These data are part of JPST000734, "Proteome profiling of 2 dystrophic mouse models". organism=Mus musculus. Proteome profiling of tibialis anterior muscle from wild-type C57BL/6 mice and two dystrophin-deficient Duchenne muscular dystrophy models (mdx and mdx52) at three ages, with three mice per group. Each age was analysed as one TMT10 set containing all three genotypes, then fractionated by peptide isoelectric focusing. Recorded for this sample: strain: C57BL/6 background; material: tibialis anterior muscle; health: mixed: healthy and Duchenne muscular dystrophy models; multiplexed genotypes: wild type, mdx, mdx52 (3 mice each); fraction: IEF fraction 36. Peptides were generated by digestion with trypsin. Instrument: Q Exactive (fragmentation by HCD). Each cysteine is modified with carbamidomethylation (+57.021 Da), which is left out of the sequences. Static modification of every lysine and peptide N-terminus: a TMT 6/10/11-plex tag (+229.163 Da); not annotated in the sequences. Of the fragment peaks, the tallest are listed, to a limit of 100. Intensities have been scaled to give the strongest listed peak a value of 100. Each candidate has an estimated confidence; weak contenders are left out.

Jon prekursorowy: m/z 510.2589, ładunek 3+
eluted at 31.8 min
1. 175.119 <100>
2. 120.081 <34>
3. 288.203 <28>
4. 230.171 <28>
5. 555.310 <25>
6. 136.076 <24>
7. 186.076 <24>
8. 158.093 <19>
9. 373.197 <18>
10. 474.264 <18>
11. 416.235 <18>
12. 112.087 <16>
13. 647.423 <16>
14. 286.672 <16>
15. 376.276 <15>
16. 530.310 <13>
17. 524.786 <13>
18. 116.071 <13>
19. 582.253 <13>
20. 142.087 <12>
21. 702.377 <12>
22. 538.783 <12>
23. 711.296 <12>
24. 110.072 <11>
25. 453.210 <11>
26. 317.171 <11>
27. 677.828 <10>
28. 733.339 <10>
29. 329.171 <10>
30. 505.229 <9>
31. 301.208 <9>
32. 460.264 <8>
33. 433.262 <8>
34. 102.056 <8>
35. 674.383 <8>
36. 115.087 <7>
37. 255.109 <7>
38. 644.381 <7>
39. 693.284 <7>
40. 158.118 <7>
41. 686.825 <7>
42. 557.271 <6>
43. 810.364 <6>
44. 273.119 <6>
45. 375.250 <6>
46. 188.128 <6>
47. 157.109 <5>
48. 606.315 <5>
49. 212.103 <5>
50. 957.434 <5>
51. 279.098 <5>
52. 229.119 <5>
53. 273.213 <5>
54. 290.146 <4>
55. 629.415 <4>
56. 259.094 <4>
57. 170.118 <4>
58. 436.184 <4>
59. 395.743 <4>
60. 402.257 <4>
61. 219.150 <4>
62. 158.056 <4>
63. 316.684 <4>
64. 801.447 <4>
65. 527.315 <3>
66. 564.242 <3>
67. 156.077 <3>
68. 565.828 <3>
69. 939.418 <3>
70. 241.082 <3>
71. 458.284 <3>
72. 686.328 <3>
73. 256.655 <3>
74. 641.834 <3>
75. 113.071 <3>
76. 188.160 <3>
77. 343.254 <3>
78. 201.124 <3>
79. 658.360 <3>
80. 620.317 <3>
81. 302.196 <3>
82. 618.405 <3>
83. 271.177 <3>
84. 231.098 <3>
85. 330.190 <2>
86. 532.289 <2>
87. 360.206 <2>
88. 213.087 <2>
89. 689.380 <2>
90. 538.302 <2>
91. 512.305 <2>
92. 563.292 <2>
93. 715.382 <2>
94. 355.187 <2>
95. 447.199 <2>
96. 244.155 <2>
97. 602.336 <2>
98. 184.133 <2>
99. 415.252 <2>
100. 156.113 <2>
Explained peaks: 175.119 y1 +R, 290.146 y2 +D, 453.210 y3 +Y, 582.253 y4 +E, 711.296 y5 +E, 810.364 y6 +V, 957.434 y7 +F, 557.271 y8^2 +R, 301.208 b1 +A, 416.235 b2 +D, 286.672 b3^2 +R, 360.206 b4^2 +F, 474.264 b6^2 +VE, 538.783 b7^2 +E, 620.317 b8^2 +Y, 677.828 b9^2 +D, 157.109 y1-H2O, 158.093 y1-NH3, 273.119 y2-NH3, 436.184 y3-NH3, 564.242 y4-H2O, 693.284 y5-H2O, 939.418 y7-H2O, 555.310 b3-NH3, 702.377 b4-NH3, 801.447 b5-NH3, 273.213 a1, 201.124 VE-CO internal, 229.119 VE internal, 231.098 EE-CO internal, 241.082 EE-H2O internal, 259.094 EE internal, 279.098 YD internal, 505.229 FVEE internal, 532.289 RFVE internal, 102.056 E immonium, 112.087 R-NH3 immonium, 120.081 F immonium, 136.076 Y immonium, 230.171 cleaved tag
Peptide: ADRFVEEYDR
Est. probability: 99%
Mods: only the fixed ones | Formula: C64[13C]4H102N17[15N]O22 | Theoretical neutral mass: 1527.7521 Da | Explained intensity: 56% | Bond coverage: 9 of 9 | Observed mass: 1527.755 Da | Order not fixed by the main ion series: none